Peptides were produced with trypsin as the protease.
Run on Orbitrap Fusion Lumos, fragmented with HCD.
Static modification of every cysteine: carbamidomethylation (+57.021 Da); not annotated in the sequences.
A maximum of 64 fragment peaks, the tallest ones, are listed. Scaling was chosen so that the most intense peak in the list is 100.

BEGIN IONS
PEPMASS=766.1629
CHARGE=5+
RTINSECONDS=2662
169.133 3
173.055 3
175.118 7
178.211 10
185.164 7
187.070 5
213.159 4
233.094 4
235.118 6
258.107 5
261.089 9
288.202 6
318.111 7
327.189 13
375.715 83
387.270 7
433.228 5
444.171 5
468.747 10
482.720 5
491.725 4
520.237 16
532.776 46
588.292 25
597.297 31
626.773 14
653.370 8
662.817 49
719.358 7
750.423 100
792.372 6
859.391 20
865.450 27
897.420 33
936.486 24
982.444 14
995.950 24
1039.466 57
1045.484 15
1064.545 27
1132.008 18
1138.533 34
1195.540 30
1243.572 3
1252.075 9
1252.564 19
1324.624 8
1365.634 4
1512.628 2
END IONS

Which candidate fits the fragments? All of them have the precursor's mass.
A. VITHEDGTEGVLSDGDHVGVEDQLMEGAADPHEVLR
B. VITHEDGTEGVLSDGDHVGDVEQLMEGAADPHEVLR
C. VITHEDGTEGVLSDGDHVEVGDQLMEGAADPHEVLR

C = VITHEDGTEGVLSDGDHVEVGDQLMEGAADPHEVLR. Ion matches (b and y): 26 for A, 26 for B and 28 for C.

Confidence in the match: 99%
Explained peaks: 750.423 = y6, 375.715 = y6++, 1039.466 = b10, 662.817 = y12++, 532.776 = y10++, 1138.533 = b11, 597.297 = y11++, 1195.540 = b23++, 865.450 = y7, 1064.545 = y10, 588.292 = y11-H2O++, 936.486 = y8, 995.950 = b19++, 859.391 = y24+++, 520.237 = b10++, 1045.484 = b20++, 982.444 = b9, 327.189 = y5++, 468.747 = y8++, 1252.075 = b24++, 261.089 = int(ME), 653.370 = y5, 1324.624 = y12, 719.358 = y13++, 185.164 = a2, 175.118 = y1, 318.111 = int(MEG), 387.270 = y3, 235.118 = int(PH), 288.202 = y2, 187.070 = int(EG), 433.228 = y7++, 482.720 = b9-H2O++, 258.107 = int(EGA), 213.159 = b2, 233.094 = int(ME-CO), 491.725 = b9++, 1243.572 = b24-NH3++, 173.055 = int(DG)